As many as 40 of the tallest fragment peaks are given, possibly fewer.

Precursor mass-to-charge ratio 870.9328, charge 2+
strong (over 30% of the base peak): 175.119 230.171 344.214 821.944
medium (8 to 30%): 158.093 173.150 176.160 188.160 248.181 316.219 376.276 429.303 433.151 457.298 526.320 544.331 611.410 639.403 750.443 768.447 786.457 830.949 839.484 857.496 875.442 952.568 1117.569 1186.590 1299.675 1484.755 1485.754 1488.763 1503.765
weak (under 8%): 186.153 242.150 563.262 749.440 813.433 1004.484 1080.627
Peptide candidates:
- (tmt)-NLS(ph)LEAIQLC(cam)DR (prob. 0.99)
Modifications: a TMT 6/10/11-plex tag on the N-terminus, phosphorylation on S3 and carbamidomethylation on C10
Calculated monoisotopic mass: 1739.8480 Da
Explained intensity: 71%
Source protein: Phytanoyl-CoA hydroxylase-interacting protein-like (Phyhipl, Q8BGT8)
Protein's organism: Mus musculus
Precursor neutral mass: 1739.851 Da
Assignments:
m/z 175.119: y1
m/z 563.262: y4
m/z 875.442: y7
m/z 1004.484: y8
m/z 1117.569: y9
m/z 344.214: b1
m/z 457.298: b2
m/z 158.093: y1-NH3
m/z 433.151: y3-NH3
m/z 1186.590: y10-H3PO4
m/z 1299.675: y11-H3PO4
m/z 526.320: b3-H3PO4
m/z 639.403: b4-H3PO4
m/z 768.447: b5-H3PO4
m/z 839.484: b6-H3PO4
m/z 952.568: b7-H3PO4
m/z 1080.627: b8-H3PO4
m/z 316.219: a1
m/z 429.303: a2
m/z 821.944: p-H3PO4²⁺
m/z 242.150: internal-IQ
m/z 230.171: whole tag

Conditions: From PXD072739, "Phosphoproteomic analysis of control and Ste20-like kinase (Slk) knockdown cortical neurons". Organism(s): Mus musculus. Sample conditions: material: cultured cortical neurons; time: 14-15 days in vitro; medium: Basal Medium Eagle with B-27, FBS, glucose, L-glutamine; extract: phosphopeptide enrichment; mixed conditions: control vector (channels 126-128C) and Slk knockdown shRNA (channels 129N-131). Proteins were cut into peptides with trypsin. The instrument in this experiment was Q Exactive; ions were fragmented by HCD.